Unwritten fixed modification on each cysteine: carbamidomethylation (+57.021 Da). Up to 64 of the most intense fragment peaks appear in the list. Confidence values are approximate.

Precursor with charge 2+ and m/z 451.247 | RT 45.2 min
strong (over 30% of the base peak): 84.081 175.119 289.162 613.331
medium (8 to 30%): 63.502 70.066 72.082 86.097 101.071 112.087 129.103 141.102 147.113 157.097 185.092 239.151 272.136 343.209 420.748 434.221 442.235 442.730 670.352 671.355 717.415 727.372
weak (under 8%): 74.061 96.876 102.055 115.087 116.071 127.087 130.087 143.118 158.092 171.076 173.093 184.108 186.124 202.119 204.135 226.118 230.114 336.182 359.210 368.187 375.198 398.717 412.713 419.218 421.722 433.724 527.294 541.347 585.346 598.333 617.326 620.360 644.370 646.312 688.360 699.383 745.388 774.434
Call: VREIDNR
P(correct): 0.95
Modifications: none
Molecular formula: C36H64N14O13
Calculated monoisotopic mass: 900.4777 Da
Matched intensity: 41%
Backbone bonds with an ion: 3 of 6
Residues the ladder does not order: V1-R2, E3-D5
Fragment assignments:
ion	m/z
V immonium	72.082
L/I immonium	86.097
E immonium	102.055
R-17 immonium	112.087
y1-17	158.092
y1	175.119
b2-17	239.151
y2-17	272.136
y2	289.162
precursor-17(2+)	442.730
b5	613.331
y5	646.312
a6	699.383
b6	727.372

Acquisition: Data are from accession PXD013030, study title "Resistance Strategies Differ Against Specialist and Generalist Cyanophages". Protein digestion was performed with trypsin. Recorded with HCD fragmentation (instrument: Q Exactive).